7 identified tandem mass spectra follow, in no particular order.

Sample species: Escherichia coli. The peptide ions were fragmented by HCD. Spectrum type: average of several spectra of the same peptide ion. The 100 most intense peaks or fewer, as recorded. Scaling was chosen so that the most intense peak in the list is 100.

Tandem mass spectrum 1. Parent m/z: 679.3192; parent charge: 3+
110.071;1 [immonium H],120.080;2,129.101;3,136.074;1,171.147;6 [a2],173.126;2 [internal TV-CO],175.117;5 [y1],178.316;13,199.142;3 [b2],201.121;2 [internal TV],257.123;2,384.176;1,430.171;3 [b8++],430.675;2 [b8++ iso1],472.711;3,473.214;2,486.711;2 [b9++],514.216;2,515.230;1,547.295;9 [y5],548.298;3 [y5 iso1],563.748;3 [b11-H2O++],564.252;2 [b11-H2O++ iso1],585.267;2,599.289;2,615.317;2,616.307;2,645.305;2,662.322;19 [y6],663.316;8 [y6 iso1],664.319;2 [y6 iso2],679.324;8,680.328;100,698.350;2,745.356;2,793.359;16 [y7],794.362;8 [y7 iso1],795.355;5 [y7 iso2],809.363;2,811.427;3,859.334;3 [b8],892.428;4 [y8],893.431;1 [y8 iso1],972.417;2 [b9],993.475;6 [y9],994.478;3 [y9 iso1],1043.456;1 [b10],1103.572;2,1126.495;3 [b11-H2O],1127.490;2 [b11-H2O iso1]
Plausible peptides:
1. VVGDHM[Oxidation]GM[Oxidation]LATVMN[Deamidated]GLAMR: 0.98
Theoretical neutral mass: 2034.9359 Da
Explained intensity: 44%
Bond coverage: 9 of 18
Protein: Uridylate kinase (pyrH, P0A7E9)

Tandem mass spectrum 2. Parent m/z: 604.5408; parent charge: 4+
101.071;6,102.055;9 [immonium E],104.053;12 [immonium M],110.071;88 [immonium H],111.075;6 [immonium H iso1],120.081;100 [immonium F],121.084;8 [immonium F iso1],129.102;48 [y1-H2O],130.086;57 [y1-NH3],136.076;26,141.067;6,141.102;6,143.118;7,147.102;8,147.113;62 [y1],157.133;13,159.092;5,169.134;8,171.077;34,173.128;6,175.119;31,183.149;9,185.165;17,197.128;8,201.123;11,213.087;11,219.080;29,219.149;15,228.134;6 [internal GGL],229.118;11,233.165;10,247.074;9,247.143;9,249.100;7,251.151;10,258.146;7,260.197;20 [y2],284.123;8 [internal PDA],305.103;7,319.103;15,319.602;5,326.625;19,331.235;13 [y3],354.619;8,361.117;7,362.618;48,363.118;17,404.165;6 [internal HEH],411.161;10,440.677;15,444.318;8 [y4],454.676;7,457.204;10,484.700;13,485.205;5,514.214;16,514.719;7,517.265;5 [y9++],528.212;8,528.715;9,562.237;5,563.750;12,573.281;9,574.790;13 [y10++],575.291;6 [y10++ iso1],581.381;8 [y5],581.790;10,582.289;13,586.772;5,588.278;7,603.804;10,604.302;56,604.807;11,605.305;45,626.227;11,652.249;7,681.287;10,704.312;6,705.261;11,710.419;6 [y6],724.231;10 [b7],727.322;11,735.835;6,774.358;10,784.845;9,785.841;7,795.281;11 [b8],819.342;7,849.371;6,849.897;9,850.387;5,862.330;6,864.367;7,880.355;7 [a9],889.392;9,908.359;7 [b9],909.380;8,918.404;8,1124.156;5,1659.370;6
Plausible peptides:
1. DMGGLPDALFVIDADHEHIAIK and a potassium ion in place of a proton (+37.956 Da), position not fixed by the fragments: 0.99
Protein: Small ribosomal subunit protein uS2 (rpsB, P0A7V0)

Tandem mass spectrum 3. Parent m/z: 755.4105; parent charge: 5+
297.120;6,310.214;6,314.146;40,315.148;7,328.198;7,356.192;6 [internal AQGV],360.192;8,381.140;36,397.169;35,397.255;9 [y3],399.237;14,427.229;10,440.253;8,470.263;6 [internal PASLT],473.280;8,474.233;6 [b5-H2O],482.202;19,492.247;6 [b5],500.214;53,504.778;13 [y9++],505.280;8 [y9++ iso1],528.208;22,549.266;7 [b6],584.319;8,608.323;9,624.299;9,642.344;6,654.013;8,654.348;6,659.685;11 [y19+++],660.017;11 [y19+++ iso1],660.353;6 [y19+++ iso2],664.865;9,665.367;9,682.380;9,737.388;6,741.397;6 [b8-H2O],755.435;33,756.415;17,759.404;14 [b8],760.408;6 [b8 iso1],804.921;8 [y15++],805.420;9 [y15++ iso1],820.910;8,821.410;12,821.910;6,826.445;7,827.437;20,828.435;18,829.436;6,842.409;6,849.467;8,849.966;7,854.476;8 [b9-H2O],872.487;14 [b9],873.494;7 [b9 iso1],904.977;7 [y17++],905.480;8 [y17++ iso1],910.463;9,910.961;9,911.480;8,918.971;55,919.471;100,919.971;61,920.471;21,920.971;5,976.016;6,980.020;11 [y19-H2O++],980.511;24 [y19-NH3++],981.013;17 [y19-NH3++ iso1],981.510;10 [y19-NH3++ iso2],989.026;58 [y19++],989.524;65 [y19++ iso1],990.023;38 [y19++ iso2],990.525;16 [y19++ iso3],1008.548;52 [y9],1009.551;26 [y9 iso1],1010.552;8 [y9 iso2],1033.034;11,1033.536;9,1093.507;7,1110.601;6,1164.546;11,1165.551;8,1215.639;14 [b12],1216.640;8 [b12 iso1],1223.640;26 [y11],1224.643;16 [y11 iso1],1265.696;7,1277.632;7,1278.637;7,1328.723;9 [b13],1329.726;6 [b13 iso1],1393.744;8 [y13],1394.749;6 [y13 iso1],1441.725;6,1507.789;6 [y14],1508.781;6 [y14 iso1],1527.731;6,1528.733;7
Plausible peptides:
1. YAGSLGPLLSQQLIAQGVPASLTNGINTPDSQIAHLK: 0.99
Theoretical neutral mass: 3772.0159 Da
Explained intensity: 41%
Bond coverage: 14 of 36

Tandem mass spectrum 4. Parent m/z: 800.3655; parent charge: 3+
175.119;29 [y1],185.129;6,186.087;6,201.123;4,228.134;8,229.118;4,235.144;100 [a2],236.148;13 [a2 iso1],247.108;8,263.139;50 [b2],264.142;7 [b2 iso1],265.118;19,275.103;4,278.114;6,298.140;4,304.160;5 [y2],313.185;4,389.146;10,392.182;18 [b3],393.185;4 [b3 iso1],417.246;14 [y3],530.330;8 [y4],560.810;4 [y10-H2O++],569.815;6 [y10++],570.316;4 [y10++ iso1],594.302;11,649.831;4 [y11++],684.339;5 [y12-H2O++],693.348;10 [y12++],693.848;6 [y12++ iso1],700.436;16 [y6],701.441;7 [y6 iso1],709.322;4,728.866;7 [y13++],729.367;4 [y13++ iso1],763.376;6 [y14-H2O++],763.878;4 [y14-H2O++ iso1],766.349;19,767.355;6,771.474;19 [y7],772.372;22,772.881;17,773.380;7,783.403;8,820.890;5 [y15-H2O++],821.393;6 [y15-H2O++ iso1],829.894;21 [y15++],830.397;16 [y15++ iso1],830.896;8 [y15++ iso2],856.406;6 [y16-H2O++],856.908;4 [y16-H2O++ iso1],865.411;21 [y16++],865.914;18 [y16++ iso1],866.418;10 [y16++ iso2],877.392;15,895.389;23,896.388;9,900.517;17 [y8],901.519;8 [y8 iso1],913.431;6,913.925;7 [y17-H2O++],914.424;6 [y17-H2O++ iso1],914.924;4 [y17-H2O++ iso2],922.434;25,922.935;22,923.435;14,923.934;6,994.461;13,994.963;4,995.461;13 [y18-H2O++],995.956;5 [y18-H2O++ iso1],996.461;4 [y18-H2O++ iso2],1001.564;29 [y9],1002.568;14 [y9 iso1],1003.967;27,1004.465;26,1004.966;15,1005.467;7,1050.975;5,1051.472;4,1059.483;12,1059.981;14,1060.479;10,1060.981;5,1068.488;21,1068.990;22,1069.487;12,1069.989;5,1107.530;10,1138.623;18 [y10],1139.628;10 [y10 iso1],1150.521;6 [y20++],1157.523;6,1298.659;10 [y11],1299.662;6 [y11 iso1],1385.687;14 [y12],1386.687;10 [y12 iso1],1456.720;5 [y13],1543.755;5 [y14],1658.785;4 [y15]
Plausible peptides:
1. VYEYN[Deamidated]ADSASC[Carbamidomethyl]HTEAGLILER: 0.99
Theoretical neutral mass: 2398.0747 Da
Explained intensity: 56%
Bond coverage: 18 of 20
Protein: Bifunctional glutathionylspermidine synthetase/amidase (gss, P0AES0)

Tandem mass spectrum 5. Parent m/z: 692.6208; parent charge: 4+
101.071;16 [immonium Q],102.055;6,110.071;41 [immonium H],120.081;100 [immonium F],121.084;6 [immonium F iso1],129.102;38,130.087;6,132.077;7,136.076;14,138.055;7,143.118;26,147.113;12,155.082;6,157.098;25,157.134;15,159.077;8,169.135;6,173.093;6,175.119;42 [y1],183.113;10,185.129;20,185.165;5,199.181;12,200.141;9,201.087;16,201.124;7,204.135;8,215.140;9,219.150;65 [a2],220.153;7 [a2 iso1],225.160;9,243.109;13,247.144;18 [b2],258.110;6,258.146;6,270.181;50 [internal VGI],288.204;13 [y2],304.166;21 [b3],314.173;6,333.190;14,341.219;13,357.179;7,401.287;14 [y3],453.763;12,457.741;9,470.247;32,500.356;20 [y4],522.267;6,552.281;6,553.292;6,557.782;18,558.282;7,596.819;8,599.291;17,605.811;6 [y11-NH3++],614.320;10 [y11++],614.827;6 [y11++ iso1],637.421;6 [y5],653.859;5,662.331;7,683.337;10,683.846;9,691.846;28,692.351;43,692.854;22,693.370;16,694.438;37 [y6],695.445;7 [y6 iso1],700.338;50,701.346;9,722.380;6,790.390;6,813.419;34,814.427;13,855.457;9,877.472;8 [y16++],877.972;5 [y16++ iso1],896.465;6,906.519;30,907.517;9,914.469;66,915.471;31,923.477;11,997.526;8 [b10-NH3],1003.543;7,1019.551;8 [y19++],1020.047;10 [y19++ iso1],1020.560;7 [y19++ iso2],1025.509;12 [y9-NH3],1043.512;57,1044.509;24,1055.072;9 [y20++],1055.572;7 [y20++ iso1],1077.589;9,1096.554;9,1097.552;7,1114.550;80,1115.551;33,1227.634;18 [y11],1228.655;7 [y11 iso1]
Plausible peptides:
1. FVGINQAGQVALLQTQGNPDGHVILR + a sodium ion in place of a proton (+21.982 Da) (site open): 0.90
Protein: Phospho-2-dehydro-3-deoxyheptonate aldolase, Tyr-sensitive (aroF, P00888)

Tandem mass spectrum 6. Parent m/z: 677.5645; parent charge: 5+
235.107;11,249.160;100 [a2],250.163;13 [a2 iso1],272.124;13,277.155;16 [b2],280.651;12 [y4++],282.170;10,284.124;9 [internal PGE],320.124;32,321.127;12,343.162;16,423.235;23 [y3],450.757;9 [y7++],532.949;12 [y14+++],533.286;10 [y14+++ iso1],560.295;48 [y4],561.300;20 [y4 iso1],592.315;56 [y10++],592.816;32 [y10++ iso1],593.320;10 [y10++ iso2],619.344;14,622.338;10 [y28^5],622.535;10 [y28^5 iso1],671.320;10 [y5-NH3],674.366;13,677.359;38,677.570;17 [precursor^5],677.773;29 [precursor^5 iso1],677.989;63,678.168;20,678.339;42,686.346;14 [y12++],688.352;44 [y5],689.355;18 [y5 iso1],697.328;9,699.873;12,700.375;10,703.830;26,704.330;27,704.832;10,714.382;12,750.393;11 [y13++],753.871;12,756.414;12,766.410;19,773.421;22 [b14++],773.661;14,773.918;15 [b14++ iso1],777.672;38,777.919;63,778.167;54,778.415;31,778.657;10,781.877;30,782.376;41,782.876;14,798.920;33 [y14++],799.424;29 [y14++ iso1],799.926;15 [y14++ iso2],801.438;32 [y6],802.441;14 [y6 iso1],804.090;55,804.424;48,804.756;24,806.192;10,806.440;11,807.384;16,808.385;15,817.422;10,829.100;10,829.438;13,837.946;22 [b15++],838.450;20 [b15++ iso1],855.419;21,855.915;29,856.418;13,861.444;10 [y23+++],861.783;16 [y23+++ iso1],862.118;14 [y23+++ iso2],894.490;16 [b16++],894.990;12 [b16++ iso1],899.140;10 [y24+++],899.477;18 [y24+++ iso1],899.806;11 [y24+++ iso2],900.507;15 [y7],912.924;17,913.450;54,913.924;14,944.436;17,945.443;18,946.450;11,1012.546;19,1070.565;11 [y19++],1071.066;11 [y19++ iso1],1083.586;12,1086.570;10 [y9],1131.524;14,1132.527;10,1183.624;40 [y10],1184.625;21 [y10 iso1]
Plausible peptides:
1. YIGNIKLFASHSTIELPKGMPGEVLQHFTR: 0.99
Theoretical neutral mass: 3382.7860 Da
Explained intensity: 44%
Bond coverage: 16 of 29
Protein: ATP-dependent RNA helicase DeaD (deaD, P0A9P6)

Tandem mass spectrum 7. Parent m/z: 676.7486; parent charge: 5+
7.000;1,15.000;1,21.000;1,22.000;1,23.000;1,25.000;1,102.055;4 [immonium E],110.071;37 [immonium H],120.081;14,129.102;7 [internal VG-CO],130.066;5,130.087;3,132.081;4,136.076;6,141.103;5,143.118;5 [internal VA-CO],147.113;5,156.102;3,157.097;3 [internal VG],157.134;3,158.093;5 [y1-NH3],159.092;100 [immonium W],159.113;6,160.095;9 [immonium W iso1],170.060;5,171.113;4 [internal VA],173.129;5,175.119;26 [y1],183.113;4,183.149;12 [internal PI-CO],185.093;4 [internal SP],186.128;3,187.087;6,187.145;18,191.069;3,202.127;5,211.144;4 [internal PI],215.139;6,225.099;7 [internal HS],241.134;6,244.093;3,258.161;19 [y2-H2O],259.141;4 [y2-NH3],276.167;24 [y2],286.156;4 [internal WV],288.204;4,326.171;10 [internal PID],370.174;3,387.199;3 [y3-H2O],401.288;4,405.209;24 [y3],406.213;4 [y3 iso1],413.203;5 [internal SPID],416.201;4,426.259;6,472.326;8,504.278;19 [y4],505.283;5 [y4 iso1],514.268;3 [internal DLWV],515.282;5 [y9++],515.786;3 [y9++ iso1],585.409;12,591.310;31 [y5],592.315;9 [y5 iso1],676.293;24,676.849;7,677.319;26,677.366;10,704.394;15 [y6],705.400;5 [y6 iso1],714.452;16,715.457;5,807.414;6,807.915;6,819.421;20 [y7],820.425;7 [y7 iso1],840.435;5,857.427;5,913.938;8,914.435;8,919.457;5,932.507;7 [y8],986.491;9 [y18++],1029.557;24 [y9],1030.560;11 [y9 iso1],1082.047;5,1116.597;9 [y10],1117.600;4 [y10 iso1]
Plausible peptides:
1. DIVGK[Biotin]RDLWVASSC[Carbamidomethyl]SLLHSPIDLSVETR: 0.90
Theoretical neutral mass: 3378.7064 Da
Explained intensity: 63%
Bond coverage: 11 of 27
Protein: 5-methyltetrahydropteroyltriglutamate--homocysteine methyltransferase (metE, P25665)